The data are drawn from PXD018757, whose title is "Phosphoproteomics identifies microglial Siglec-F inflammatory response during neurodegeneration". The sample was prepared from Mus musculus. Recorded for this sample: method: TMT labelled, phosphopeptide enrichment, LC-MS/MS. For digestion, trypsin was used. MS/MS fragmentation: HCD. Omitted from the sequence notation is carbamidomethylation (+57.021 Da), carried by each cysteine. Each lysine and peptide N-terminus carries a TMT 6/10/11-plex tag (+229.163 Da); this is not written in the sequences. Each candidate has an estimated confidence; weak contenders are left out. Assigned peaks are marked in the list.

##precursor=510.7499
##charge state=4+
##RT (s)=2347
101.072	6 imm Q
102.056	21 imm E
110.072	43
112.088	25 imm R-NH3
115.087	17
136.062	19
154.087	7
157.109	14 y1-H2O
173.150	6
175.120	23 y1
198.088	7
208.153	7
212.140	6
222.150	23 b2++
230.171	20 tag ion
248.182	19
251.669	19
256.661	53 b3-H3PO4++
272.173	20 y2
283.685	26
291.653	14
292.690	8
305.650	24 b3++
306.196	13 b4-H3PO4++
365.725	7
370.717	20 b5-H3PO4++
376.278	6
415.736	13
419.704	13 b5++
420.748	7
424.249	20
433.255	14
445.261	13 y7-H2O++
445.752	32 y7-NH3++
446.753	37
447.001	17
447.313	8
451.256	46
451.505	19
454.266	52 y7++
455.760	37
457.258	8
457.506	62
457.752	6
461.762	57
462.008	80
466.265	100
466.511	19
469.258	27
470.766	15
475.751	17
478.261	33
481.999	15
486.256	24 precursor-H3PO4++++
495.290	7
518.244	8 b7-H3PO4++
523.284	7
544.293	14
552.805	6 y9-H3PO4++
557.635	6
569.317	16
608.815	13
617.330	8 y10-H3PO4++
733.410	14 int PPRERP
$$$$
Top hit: GRS(+79.97)VEQS(+79.97)PPRERPR - very strong, 99%
Modifications: phosphorylation on S3 and phosphorylation on S7; Explained intensity: 32%; Protein match: Dapper homolog 3 (Dact3, Q0PHV7); Residues: 368-381; Precursor neutral mass: 2038.970 Da; Order not fixed by the main ion series: G1-R2, V4-E5, Q6-S7, P8-R12